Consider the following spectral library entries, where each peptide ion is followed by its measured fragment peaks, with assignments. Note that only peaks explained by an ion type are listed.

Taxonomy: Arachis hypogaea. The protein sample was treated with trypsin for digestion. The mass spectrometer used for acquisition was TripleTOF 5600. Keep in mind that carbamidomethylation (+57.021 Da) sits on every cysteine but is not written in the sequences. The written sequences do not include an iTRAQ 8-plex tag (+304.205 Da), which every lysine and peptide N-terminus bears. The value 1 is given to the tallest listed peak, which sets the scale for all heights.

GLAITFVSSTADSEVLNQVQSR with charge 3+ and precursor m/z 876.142
1274.610 <0.15> = y11
1159.591 <0.19> = y10
1006.631 <0.14> = b7
907.551 <0.38> = b6
889.549 <0.26> = b6-H2O
844.470 <0.47> = y7
760.492 <0.39> = b5
742.480 <0.25> = b5-H2O
731.386 <0.53> = y6
659.438 <0.57> = b4
546.356 <1.00> = b3
489.278 <0.20> = y4
475.319 <0.48> = b2
390.209 <0.27> = y3
362.236 <0.27> = b1
262.153 <0.17> = y2
158.095 <0.13> = y1-NH3
How sure: 0.99

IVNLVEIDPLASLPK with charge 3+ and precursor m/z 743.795
1297.753 <0.06> = b9
1200.716 <0.34> = b8
1085.702 <0.05> = b7
972.605 <0.44> = b6
843.559 <0.33> = b5
748.484 <0.06> = y4
661.453 <0.04> = y3
631.401 <0.35> = b3
548.368 <1.00> = y2
517.363 <0.23> = b2
451.318 <0.23> = y1
418.299 <0.38> = b1
390.306 <0.05> = a1
369.213 <0.04> = internal-PLAS
327.201 <0.03> = internal-VNL
326.168 <0.05> = internal-IDP
305.213 <0.15> = whole tag
How sure: 0.99

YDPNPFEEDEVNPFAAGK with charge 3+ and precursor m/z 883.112
1411.640 <0.18> = b9
1296.590 <0.20> = b8
1167.567 <0.21> = b7
1038.531 <0.23> = b6
894.527 <0.46> = y6
797.497 <0.20> = y5
794.401 <0.97> = b4
680.360 <0.18> = b3
676.353 <0.14> = y10^2
650.423 <0.34> = y4
583.312 <1.00> = b2
508.337 <0.78> = y2
503.214 <0.17> = internal-PFEE
468.275 <0.46> = b1
451.310 <0.40> = y1
374.171 <0.32> = internal-PFE
305.211 <0.27> = whole tag
136.076 <0.18> = immonium Y
How sure: 0.99

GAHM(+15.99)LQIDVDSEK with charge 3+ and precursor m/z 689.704
1470.725 <0.31> = b11-NH3
1186.616 <0.21> = b8
958.505 <0.51> = b6
830.452 <0.31> = b5
802.453 <0.21> = a5
766.453 <0.29> = b5-CH4SO
717.361 <1.00> = b4
667.394 <0.31> = y3
667.368 <0.31> = y9-NH3^2
570.333 <0.55> = b3
542.345 <0.26> = a3
451.319 <0.48> = y1
433.264 <0.94> = b2
405.274 <0.34> = a2
389.188 <0.16> = internal-M(+15.99)LQ
362.241 <0.17> = b1
305.215 <0.38> = whole tag
110.073 <0.86> = immonium H
How sure: 0.99

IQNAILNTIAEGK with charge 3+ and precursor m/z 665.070
1172.688 <0.13> = b8
1154.696 <0.33> = b8-H2O
957.603 <0.20> = b6
922.550 <0.09> = y6
844.529 <0.69> = b5
821.508 <0.09> = y5
816.523 <0.09> = a5
731.438 <1.00> = b4
708.418 <0.82> = y4
660.398 <0.17> = b3
637.379 <0.36> = y3
619.364 <0.11> = y3-H2O
546.351 <0.44> = b2
508.340 <0.44> = y2
451.324 <0.36> = y1
418.296 <0.61> = b1
390.301 <0.08> = a1
305.211 <0.28> = whole tag
How sure: 0.99